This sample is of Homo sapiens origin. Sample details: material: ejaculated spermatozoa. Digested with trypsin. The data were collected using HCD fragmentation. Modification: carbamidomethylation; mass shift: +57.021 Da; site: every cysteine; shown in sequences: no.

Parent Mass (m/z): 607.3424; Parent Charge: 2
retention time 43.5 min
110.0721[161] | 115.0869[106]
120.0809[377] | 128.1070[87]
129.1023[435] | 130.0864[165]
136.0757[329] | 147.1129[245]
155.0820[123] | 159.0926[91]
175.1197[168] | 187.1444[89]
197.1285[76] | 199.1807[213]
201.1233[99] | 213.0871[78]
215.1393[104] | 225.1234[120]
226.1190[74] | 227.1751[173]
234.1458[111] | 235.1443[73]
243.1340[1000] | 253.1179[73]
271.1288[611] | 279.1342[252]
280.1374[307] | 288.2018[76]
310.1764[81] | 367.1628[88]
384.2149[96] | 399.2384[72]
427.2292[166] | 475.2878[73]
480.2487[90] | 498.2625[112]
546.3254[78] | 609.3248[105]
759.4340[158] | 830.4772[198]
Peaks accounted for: 147.1129 y(1) +K, 234.1458 y(2) +S, 475.2878 y(5) +AAV, 546.3254 y(6) +A, 759.4340 y(9) +GGV, 830.4772 y(10) +A, 271.1288 b(2) +[+42.0106]-DL, 384.2149 b(3) +L, 129.1023 y(1)-H2O, 130.0864 y(1)-NH3, 253.1179 b(2)-H2O, 243.1340 a(2)
Best candidate: [+42.0106]-DLLAGGVAAAVSK
Est. probability: 99%
Mods: acetylation on the N-terminus
Formula: C53H92N14O18
Calculated monoisotopic mass: 1212.6714 Da
Precursor mass error: -1.0 ppm
Bonds covered: 7 of 12
Protein match: ADP/ATP translocase 4 (SLC25A31, Q9H0C2)
Location: 23-35
Species: Homo sapiens
Residues the ladder does not order: D1-L2, G5-V7, A9-V11